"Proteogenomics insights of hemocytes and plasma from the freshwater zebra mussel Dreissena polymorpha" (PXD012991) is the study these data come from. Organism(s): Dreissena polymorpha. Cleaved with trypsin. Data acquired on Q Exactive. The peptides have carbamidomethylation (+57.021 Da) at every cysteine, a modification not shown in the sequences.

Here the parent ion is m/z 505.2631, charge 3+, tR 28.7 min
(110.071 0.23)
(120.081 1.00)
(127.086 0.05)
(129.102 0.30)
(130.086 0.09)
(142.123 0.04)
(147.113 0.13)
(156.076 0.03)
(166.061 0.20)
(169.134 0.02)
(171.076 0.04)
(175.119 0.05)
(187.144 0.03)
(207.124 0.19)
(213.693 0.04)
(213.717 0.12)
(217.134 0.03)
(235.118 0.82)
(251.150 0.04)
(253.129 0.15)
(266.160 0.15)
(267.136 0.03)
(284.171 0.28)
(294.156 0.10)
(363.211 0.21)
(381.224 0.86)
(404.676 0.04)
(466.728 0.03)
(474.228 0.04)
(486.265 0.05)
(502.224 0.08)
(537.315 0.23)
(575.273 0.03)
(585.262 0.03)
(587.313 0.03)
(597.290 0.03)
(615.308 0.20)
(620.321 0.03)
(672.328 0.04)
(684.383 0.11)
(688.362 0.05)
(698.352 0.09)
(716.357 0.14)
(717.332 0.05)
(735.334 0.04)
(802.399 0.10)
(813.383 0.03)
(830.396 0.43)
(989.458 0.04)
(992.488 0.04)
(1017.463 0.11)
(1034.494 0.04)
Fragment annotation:
y_1: 147.113
y_2: 284.171
y_3: 381.224
y_5: 537.315
y_6: 684.383
b_4: 486.265
b_5: 615.308
b_6: 716.357
b_7: 830.396
b_9: 1034.494
y_1-H2O: 129.102
y_1-NH3: 130.086
y_2-H2O: 266.160
y_3-H2O: 363.211
b_6-H2O: 698.352
b_9-NH3: 1017.463
a_2: 187.144
a_5: 587.313
a_6: 688.362
a_7: 802.399
PH-CO internal: 207.124
PH internal: 235.118
TRDE internal: 502.224
imm(H): 110.071
imm(F): 120.081
Call: LTRDETNFGVPHK (99%)
Chemical formula: C66H104N20O21
Precursor mass error: -0.7 ppm
Backbone bonds with an ion: 9 of 12
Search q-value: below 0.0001
Protein match: Small ribosomal subunit protein RACK1 (DPMN_025472, A0A9D4LPD0)
Residues: 41-53
Order not shown by the fragments: L1-D4